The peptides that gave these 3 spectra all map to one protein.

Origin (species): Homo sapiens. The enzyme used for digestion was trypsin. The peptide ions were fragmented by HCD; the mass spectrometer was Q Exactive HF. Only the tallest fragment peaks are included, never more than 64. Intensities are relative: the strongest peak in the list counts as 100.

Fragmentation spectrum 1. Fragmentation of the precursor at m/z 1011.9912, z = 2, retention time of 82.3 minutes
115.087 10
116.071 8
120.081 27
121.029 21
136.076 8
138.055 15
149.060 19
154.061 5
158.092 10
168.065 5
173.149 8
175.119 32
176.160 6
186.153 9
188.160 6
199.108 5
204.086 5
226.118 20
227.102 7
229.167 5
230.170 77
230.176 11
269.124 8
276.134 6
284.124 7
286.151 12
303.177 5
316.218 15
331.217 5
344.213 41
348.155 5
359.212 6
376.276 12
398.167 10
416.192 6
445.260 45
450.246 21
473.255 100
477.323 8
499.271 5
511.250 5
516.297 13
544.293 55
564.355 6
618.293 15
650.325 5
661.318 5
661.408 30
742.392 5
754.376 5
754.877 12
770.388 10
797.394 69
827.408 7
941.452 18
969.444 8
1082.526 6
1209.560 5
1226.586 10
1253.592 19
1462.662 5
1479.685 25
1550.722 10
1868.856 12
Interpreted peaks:
ion	m/z
y(1) +R	175.12
y(2) +Q	303.18
y(3) +F	450.25
y(5) +AE	650.33
y(6) +F	797.39
y(8) +GD	969.44
y(9) +L	1082.53
y(11) +GN	1253.59
y(13) +PE	1479.69
y(14) +A	1550.72
b(1) +[TMT6plex]-N	344.21
b(2) +E	473.26
b(3) +A	544.29
b(5) +PE	770.39
b(6) +G	827.41
b(7) +N	941.45
b(10) +LGD	1226.59
y(1)-NH3	158.09
y(2)-NH3	286.15
y(11)-H2O 2+	618.29
y(13)-NH3	1462.66
b(10)-NH3	1209.56
a(1)	316.22
a(2)	445.26
a(3)	516.30
a(5)	742.39
internal-PE-CO	199.11
internal-PE	227.10
internal-FQ	276.13
internal-PEG	284.12
internal-FAE	348.16
internal-PEGN	398.17
internal-PEGNL	511.25
imm(F)	120.08
whole tag	230.17
First choice: [TMT6plex]-NEAPEGNLGDFAEFQR - confident, 99%

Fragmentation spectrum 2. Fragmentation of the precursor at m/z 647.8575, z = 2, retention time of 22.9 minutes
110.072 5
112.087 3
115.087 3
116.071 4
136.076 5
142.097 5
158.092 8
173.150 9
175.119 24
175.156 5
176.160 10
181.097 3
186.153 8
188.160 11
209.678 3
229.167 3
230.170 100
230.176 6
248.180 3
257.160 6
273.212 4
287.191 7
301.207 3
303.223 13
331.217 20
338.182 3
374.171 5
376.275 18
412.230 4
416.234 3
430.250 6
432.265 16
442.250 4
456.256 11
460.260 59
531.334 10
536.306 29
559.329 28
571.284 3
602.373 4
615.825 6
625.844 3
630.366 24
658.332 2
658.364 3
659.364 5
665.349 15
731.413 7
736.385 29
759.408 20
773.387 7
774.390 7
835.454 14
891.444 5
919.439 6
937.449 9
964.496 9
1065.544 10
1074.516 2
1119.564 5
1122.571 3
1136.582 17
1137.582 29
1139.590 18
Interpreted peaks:
ion	m/z
y(1) +K[TMT6plex]	376.28
y(2) +C[Carbamidomethyl]	536.31
y(3) +E	665.35
y(4) +A	736.39
y(5) +V	835.45
y(6) +E	964.50
b(1) +[TMT6plex]-T	331.22
b(2) +E	460.26
b(3) +V	559.33
b(4) +A	630.37
b(5) +E	759.41
b(6) +C[Carbamidomethyl]	919.44
b(2)-H2O	442.25
a(1)	303.22
a(2)	432.27
a(3)	531.33
a(4)	602.37
a(5)	731.41
a(6)	891.44
whole tag	230.17
First choice: [TMT6plex]-TEVAEC[Carbamidomethyl]K[TMT6plex] - confident, 99%

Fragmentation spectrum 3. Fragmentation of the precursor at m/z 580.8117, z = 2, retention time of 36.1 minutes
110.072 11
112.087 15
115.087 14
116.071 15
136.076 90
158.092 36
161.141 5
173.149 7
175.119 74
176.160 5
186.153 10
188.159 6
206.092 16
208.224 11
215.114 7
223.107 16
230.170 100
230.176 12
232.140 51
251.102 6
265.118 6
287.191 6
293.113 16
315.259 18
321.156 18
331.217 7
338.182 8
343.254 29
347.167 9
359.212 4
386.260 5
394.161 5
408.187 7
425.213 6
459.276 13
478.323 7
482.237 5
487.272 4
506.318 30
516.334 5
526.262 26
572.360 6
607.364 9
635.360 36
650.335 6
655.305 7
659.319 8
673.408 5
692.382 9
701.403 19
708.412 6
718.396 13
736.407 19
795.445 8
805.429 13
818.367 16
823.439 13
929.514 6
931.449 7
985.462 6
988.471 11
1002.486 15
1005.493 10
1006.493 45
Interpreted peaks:
ion	m/z
y(1) +R	175.12
y(2) +Y	338.18
y(3) +S	425.21
y(4) +T	526.26
y(5) +E	655.31
y(6) +Y	818.37
b(1) +[TMT6plex]-L	343.25
b(2) +Y	506.32
b(3) +E	635.36
b(4) +T	736.41
b(5) +S	823.44
y(1)-NH3	158.09
y(2)-NH3	321.16
y(3)-NH3	408.19
b(4)-H2O	718.40
b(5)-H2O	805.43
a(1)	315.26
a(2)	478.32
a(3)	607.36
a(4)	708.41
a(5)	795.45
internal-SY-CO	223.11
internal-SY	251.10
internal-YE-CO	265.12
internal-YE	293.11
internal-YET	394.16
imm(R-NH3)	112.09
imm(Y)	136.08
whole tag	230.17
First choice: [TMT6plex]-LYETSYR - confident, 99%

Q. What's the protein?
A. General transcription factor 3C polypeptide 4 (GTF3C4, Q9UKN8).

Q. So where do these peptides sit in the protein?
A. TEVAECK (124-130), LYETSYR (216-222), NEAPEGNLGDFAEFQR (226-241).

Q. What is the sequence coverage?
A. A total of 30 of 822 residues (4%).